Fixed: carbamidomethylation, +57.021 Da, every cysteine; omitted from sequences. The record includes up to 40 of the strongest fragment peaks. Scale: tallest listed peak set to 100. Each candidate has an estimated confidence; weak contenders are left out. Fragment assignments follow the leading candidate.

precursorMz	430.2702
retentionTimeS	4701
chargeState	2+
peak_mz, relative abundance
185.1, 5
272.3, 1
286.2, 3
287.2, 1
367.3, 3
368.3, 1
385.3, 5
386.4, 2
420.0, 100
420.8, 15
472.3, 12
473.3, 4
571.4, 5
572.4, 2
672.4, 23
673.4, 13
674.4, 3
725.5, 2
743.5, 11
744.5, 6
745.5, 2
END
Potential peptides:
1. KGSLSVLR: 90%
Precursor mass error: -3.3 ppm; Intensity explained: 0%; Cleavages seen: 0 of 7; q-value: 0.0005

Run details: The sample was obtained from Homo sapiens. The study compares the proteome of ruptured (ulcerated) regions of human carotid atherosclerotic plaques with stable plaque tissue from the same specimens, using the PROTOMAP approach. The sample: material: carotid atherosclerotic plaque tissue; clinical group: carotid atherosclerosis; method: SDS-PAGE in-gel tryptic digest, label-free LC-MS/MS; fraction: gel band 1. Peptides were generated by digestion with trypsin. These are CID spectra. Expect fragment mass errors of up to 0.5 m/z.